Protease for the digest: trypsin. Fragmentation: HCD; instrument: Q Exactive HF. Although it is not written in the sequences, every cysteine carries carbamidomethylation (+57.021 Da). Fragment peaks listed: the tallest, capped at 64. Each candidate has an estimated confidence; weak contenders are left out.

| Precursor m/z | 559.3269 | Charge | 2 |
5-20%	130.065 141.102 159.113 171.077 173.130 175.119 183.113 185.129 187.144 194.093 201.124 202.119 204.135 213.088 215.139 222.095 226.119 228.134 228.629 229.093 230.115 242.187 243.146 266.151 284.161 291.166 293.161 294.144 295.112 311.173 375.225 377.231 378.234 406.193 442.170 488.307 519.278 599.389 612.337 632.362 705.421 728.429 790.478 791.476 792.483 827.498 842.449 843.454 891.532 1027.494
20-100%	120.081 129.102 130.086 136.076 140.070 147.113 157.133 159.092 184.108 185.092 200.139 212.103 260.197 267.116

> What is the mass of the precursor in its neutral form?
The expression (m/z − 1.00728) × 2 evaluates to 1116.639 Da.

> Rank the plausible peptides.
1) QTVSTLIDIK (very high)

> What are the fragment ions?
129.102 y1-H2O, 130.086 y1-NH3, 147.113 y1, 202.119 a2, 212.103 b2-H2O, 213.088 b2-NH3, 230.115 b2, 242.187 y2-H2O, 260.197 y2, 311.173 b3-H2O, 375.225 y3, 488.307 y4, 612.337 b6-H2O

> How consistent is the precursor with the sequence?
The m/z should be 559.3268 in theory, so the error is +0.2 ppm.

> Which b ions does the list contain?
b2.